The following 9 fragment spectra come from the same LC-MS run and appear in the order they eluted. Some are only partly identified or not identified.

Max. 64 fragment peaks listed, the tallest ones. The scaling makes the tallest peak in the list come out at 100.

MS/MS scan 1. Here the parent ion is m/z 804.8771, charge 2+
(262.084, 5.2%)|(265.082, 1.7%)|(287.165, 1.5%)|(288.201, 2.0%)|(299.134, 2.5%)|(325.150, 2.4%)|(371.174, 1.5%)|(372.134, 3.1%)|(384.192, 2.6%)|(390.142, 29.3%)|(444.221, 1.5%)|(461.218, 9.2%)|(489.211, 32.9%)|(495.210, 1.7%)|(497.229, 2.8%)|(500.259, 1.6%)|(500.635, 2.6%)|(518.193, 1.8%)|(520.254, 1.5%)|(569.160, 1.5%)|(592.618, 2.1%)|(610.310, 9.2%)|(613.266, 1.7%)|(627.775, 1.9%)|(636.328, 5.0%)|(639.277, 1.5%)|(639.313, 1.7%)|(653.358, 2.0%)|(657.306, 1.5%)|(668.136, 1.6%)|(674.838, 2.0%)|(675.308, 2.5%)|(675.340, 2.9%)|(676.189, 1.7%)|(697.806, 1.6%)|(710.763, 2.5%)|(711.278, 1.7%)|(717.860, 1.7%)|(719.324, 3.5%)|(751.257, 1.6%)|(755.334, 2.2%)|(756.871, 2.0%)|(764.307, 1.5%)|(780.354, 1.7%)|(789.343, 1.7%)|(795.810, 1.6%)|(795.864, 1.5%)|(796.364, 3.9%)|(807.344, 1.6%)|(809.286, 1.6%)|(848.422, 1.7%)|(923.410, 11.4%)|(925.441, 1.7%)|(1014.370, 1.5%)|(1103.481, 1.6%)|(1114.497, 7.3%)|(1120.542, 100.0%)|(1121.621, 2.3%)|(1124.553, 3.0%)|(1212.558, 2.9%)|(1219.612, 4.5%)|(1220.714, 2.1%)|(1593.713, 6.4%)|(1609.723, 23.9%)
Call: TC(+57.02)QVPVQC(+57.02)SSSSIR
Match probability: 0.90
Marked peaks: 262.084 b2 | 288.201 y2 | 372.134 b3-18 | 390.142 b3 | 461.218 a4 | 489.211 b4 | 610.310 y11(2+) | 636.328 y6 | 795.864 parent-18(2+) | 796.364 y7 | 1120.542 y10 | 1219.612 y11

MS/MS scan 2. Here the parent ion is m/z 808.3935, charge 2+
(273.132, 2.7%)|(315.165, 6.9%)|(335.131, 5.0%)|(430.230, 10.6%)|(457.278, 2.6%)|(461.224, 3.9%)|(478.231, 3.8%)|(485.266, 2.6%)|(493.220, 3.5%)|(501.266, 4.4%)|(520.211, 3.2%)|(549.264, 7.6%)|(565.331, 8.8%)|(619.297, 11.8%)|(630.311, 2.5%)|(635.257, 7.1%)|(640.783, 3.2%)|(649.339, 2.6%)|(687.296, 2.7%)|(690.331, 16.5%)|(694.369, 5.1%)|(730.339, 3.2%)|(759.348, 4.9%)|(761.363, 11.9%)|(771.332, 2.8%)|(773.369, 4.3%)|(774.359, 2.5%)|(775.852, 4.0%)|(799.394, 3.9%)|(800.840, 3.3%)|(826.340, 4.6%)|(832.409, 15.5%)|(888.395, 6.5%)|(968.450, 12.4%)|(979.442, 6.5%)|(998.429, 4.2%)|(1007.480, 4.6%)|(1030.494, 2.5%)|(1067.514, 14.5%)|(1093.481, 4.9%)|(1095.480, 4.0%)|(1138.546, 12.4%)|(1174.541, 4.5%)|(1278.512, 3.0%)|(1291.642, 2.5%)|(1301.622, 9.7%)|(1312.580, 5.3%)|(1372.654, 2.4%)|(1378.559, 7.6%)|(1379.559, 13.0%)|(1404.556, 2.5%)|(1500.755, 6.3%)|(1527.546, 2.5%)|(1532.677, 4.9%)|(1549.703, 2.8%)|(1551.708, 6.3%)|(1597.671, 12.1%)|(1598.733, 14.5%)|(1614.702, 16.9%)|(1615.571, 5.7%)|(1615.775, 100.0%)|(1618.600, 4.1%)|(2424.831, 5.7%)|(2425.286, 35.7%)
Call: DKAYAVC(+57.02)NEGFTLK
Match probability: 0.99
Marked peaks: 315.165 b3 | 478.231 b4 | 549.264 b5 | 565.331 y5 | 694.369 y6 | 799.394 parent-18(2+) | 968.450 y8 | 1067.514 y9 | 1138.546 y10 | 1301.622 y11 | 1372.654 y12 | 1500.755 y13 | 1615.775 parent
Likely interfering peptide: GYNWNM(+15.99)AAANVAC(+57.02)R (2+), giving 335.131 b3 | 619.297 y5 | 635.257 b5 | 690.331 y6 | 761.363 y7 | 832.409 y8 | 979.442 y9 | 1093.481 y10

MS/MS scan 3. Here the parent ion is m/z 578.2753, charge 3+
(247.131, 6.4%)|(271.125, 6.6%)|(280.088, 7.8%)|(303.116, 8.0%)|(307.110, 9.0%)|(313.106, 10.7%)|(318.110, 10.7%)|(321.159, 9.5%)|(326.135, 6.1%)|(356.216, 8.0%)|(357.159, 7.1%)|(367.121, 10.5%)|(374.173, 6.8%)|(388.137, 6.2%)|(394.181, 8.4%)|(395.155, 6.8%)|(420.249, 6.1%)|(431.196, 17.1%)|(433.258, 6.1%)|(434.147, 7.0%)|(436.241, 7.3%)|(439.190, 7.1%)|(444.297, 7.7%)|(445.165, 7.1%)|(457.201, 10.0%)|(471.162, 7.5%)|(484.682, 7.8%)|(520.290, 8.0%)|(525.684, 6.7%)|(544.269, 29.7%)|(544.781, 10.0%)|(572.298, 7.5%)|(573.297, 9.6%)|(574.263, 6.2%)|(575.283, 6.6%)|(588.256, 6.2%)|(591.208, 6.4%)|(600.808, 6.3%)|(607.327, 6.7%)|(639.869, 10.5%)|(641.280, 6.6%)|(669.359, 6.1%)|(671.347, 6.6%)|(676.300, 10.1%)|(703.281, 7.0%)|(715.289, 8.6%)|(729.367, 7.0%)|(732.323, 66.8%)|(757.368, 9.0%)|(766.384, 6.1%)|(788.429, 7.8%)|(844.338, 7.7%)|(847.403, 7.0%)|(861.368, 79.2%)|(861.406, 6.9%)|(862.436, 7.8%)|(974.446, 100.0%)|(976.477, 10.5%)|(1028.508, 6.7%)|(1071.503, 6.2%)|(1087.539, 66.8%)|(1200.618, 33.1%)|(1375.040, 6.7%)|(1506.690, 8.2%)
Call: TNDAMIIIEC(+57.02)HYPR
Match probability: 0.90
Marked peaks: 318.110 internal DAM | 356.216 internal IIE | 431.196 internal DAMI | 544.269 y8(2+) | 572.298 y4 | 600.808 y9(2+) | 641.280 b11-17(2+) | 715.289 y5-17 | 732.323 y5 | 844.338 y6-17 | 861.368 y6 | 974.446 y7 | 1087.539 y8 | 1200.618 y9

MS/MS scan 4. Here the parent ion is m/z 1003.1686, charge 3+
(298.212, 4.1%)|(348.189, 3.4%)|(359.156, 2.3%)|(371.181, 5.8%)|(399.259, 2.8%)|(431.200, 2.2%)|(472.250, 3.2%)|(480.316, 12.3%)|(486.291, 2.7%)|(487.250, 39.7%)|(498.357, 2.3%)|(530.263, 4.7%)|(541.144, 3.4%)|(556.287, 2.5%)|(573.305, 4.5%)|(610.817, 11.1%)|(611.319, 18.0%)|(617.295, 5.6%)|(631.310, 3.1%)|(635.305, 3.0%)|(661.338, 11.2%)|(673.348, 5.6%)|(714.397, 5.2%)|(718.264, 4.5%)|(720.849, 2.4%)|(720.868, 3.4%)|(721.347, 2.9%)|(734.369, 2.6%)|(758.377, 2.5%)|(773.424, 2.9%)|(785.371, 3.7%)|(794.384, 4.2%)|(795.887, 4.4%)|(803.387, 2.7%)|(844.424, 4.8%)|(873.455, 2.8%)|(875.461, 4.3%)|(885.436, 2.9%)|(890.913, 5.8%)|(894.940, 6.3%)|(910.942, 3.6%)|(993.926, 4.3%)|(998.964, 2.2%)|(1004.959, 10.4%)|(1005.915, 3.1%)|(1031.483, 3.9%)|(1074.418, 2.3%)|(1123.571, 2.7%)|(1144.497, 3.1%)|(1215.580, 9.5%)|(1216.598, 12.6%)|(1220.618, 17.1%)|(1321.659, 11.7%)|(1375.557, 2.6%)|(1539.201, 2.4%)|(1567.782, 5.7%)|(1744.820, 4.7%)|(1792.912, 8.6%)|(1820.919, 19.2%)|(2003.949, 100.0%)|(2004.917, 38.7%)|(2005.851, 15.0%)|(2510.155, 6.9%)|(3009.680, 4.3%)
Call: AIITVTDSNDNAPQFVTPSYTVSVPENK
Match probability: 0.90
Marked peaks: 298.212 b3 | 348.189 internal FVT | 399.259 b4 | 472.250 internal PQFV | 480.316 b5-18 | 487.250 y4 | 573.305 internal PQFVT | 610.817 y11(2+) | 635.305 internal PSYTVS | 661.338 y12(2+) | 673.348 y6 | 714.397 b7 | 873.455 y8 | 1123.571 y10 | 1215.580 b12 | 1220.618 y11 | 1321.659 y12 | 1567.782 y14 | 1792.912 y16 | 2510.155 y23

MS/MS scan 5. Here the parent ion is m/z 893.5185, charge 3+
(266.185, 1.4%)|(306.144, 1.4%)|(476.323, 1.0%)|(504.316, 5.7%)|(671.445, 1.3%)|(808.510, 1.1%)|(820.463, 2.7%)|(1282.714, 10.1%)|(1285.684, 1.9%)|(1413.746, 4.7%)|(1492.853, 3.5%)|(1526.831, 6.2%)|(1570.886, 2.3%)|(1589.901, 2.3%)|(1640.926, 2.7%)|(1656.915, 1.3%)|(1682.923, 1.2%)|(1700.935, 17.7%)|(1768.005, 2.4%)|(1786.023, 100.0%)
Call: AYVNVRATLTPPLPETFHVAQLLK
Match probability: 0.60
Marked peaks: 671.445 y6 | 808.510 y7 | 1282.714 y11 | 1492.853 y13 | 1589.901 y14 | 1786.023 y16-18

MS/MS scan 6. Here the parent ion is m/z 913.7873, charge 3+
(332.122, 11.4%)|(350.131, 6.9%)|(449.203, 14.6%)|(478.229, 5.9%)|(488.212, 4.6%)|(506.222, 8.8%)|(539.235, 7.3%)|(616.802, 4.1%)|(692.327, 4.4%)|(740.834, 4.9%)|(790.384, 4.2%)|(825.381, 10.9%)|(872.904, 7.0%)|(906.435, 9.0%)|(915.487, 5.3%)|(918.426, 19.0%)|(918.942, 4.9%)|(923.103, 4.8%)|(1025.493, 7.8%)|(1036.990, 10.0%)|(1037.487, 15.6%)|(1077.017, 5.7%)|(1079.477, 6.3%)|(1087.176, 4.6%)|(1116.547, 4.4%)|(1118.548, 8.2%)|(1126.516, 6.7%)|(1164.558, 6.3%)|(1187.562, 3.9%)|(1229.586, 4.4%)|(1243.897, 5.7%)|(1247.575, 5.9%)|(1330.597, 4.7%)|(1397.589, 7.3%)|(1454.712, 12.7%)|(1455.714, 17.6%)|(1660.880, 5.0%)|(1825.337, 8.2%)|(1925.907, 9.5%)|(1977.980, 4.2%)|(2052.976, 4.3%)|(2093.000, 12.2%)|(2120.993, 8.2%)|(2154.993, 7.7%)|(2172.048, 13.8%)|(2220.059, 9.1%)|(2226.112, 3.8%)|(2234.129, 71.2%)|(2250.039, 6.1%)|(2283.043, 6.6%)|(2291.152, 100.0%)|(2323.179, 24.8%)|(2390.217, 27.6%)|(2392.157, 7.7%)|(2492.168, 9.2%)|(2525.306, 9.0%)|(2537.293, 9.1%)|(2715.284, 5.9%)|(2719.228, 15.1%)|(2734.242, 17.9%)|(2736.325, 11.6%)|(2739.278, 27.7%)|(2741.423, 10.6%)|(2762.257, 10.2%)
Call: DSFVGPVAVVDGHVLPAPPFEM(+15.99)WEK
Match probability: 0.85
Marked peaks: 332.122 b3-18 | 350.131 b3 | 449.203 b4 | 478.229 a5 | 488.212 b5-18 | 506.222 b5 | 790.384 y13-17(2+) | 1079.477 y8 | 1247.575 y10 | 1660.880 b17 | 2234.129 y20 | 2291.152 y21 | 2390.217 y22 | 2537.293 y23

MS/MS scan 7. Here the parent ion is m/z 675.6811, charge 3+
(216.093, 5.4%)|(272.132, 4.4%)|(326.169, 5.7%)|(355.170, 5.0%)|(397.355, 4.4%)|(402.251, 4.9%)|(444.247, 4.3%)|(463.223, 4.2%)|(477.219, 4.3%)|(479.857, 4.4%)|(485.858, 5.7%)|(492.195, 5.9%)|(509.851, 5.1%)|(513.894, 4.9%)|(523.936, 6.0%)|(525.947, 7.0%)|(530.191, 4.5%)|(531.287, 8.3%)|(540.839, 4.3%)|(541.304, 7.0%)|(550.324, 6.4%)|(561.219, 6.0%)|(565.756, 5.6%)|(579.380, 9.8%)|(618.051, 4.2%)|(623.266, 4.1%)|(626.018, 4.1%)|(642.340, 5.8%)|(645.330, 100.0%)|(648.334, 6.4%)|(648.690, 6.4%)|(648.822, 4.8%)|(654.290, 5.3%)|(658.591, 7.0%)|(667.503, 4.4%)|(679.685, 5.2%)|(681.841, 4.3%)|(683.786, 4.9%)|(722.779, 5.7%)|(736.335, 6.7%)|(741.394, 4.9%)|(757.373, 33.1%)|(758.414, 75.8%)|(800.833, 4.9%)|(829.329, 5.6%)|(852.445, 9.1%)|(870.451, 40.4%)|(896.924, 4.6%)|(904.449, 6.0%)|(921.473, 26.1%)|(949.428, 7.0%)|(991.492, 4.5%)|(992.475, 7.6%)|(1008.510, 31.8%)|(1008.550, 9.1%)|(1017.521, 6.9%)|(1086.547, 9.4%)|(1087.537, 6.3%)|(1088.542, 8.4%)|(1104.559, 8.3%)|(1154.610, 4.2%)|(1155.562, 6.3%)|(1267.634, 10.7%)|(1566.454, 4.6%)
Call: SKDTPLDIFSYLNEIGGR
Match probability: 0.99
Marked peaks: 272.132 y3-17 | 326.169 internal PLD | 402.251 y4 | 531.287 y5 | 642.340 b6 | 645.330 y6 | 681.841 b12-18(2+) | 741.394 y7-17 | 757.373 b7 | 758.414 y7 | 852.445 b8-18 | 870.451 b8 | 896.924 y16-17(2+) | 904.449 y8-17 | 921.473 y8 | 991.492 y9-17 | 1008.510 y9 | 1017.521 b9 | 1086.547 b10-18 | 1087.537 b10-17 | 1088.542 b10-17 M+1 | 1104.559 b10 | 1155.562 y10 | 1267.634 b11

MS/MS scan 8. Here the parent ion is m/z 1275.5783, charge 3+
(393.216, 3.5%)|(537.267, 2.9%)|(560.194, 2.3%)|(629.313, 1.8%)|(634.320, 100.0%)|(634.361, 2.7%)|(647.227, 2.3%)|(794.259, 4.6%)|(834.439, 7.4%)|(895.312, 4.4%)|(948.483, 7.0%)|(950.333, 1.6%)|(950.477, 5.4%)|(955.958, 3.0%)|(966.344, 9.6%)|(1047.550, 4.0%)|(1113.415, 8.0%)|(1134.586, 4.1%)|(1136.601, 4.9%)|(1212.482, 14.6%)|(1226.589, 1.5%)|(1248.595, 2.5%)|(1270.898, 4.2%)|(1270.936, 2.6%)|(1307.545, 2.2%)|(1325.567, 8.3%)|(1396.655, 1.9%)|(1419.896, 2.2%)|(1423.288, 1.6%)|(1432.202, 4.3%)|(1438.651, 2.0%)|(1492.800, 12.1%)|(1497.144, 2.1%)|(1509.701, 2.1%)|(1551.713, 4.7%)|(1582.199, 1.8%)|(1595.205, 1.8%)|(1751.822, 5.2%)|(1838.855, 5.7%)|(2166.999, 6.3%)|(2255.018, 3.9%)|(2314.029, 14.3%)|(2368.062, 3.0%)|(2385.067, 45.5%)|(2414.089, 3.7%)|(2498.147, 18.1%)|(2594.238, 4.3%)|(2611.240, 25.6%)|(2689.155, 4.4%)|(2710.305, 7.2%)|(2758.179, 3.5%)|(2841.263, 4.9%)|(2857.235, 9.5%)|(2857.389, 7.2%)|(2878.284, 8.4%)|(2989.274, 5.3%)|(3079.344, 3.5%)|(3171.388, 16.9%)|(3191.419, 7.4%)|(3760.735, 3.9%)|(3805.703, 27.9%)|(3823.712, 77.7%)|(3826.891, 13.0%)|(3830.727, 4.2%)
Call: GSDNDASM(+15.99)TAFVLIAMQEASSMC(+57.02)ERSVNSLPGSM(+15.99)AK
Match probability: 0.75
Other contenders: GSDNDASM(+15.99)TAFVLIAMQEASSM(+15.99)C(+57.02)ERSVNSLPGSMAK [0.10]; GSDNDASM(+15.99)TAFVLIAM(+15.99)QEASSMC(+57.02)ERSVNSLPGSMAK [0.05]
Marked peaks (top candidate): 560.194 b6 | 647.227 b7 | 794.259 b8 | 895.312 b9 | 966.344 b10 | 1113.415 b11 | 1212.482 b12 | 1307.545 b13-18 | 1325.567 b13 | 1438.651 b14 | 1509.701 b15 | 1551.713 y14 | 2841.263 b27-64

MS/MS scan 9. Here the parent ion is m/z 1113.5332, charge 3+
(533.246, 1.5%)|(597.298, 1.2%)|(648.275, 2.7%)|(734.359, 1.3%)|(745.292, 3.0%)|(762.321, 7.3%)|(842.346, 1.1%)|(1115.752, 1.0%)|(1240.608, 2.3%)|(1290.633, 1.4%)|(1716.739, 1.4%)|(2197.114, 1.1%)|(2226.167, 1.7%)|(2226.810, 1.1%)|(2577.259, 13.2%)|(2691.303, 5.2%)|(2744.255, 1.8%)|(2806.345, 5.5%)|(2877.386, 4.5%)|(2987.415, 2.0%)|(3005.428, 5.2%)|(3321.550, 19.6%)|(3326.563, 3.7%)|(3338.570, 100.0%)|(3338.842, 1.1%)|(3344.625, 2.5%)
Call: WFQADNPPADQLLNEEEFLSFLHPEHSK
Match probability: 0.90
Marked peaks: 533.246 b4 | 597.298 y5 | 648.275 b5 | 734.359 y6 | 745.292 b6-17 | 762.321 b6 | 842.346 b7-17 | 1240.608 y21(2+) | 2197.114 y18 | 2577.259 y22 | 2691.303 y23 | 2806.345 y24 | 2877.386 y25 | 2987.415 y26-18 | 3005.428 y26 | 3338.570 parent

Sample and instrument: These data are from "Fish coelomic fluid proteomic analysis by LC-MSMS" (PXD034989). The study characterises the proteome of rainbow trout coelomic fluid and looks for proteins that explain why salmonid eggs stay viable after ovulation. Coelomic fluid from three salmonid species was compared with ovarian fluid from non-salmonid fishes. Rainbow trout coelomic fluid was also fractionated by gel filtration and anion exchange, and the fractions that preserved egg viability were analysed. The proteins were cleaved with trypsin. Spectra from timsTOF Pro.